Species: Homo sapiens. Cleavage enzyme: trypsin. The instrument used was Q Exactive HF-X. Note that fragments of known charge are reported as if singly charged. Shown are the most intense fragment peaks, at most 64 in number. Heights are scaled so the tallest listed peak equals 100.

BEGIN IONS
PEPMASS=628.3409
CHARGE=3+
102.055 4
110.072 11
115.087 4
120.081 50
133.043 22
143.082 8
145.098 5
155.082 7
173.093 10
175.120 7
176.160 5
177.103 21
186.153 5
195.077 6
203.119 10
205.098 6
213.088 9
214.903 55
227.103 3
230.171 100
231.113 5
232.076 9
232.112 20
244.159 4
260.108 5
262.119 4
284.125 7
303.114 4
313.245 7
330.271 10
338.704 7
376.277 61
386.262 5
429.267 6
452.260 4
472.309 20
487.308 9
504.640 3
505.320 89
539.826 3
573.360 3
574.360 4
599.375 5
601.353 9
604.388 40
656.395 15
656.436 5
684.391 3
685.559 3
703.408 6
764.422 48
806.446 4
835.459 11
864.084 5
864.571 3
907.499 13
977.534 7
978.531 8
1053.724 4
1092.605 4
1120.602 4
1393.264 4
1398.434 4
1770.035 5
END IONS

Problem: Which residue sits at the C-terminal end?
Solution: Lysine, K.

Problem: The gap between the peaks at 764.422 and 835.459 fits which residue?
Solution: The interval measures 71.037 and matches alanine (A), residue mass 71.037.

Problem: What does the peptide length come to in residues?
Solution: Residue count: 13.

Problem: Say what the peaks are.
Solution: imm(E) 102.055 | internal-AA-CO 115.087 | imm(F) 120.081 | imm(C(cam)) 133.043 | internal-AA 143.082 | internal-TA-CO 145.098 | internal-TA-H2O 155.082 | internal-TA 173.093 | a2 177.103 | b2 205.098 | intact tag 230.171 | internal-AC(+57.02) 232.076 | internal-C(+57.02)V-CO 232.112 | y2-H2O(2+) 244.159 | internal-C(+57.02)V 260.108 | internal-FN 262.119 | internal-AAC(+57.02) 303.114 | b4(2+) 338.704 | y1 376.277 | internal-NK(+229.16) 472.309 | y2-H2O 487.308 | y2 505.320 | internal-NK(+229.16)E 601.353 | y3 604.388 | y4 764.422 | y5 835.459 | b7 977.534 | b7 M+1 978.531

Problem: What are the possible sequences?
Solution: GFNK(+229.16)ETAAAC(+57.02)VEK(+229.16) (prob. 99%)

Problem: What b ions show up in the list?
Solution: b2, b4 and b7.

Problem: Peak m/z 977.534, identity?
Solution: The peak at m/z 977.534 is assigned to b7, which represents the first 7 residues (GFNKETA), charge 1+.

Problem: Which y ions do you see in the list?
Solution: y1, y2, y3, y4 and y5.